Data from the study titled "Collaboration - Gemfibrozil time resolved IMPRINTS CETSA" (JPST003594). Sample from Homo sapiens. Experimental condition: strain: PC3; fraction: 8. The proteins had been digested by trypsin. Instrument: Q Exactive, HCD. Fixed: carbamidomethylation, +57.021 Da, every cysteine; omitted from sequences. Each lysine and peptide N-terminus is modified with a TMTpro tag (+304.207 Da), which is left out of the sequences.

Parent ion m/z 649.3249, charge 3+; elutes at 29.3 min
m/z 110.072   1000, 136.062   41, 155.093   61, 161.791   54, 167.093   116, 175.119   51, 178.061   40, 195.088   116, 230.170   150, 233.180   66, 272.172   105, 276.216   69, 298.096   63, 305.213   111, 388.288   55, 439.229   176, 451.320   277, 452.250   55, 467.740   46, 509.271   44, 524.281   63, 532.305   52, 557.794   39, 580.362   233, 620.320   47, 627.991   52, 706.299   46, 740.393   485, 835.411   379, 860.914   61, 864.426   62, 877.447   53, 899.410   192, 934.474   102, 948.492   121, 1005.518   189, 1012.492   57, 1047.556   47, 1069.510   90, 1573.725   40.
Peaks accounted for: {"y1 +K": 451.320, "y2 +E": 580.362, "y3 +C": 740.393, "y4 +H": 877.447, "y4²⁺": 439.229, "y5 +G": 934.474, "y5²⁺": 467.740, "y6 +L": 1047.556, "y6²⁺": 524.281, "b1 +M(ox)": 452.250, "b2 +G": 509.271, "b6": 899.410, "b7 +L": 1012.492, "b8 +G": 1069.510, "b3-CH4SO": 532.305, "b6-CH4SO": 835.411, "b7-CH4SO": 948.492, "b8-CH4SO": 1005.518, "parent-CH4SO³⁺": 627.991, "internal-GH-CO": 167.093, "internal-GH": 195.088, "internal-HC": 298.096, "imm H": 110.072, "tag ion": 305.213}
Peptide call: M(ox)GSTSDLGHCEK 99%
Molecular formula: C67[13C]14H134N18[15N]4O28S2
Calculated monoisotopic mass: 1944.9530 Da
Error: -0.1 ppm
Intensity explained: 81%
Bond coverage: 8 of 11
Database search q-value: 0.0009
Protein: Bifunctional phosphoribosylaminoimidazole carboxylase/phosphoribosylaminoimidazole succinocarboxamide synthetase (PAICS, P22234)
Cleavage: one end was not made by the enzyme
Residues the ladder does not order: S3-D6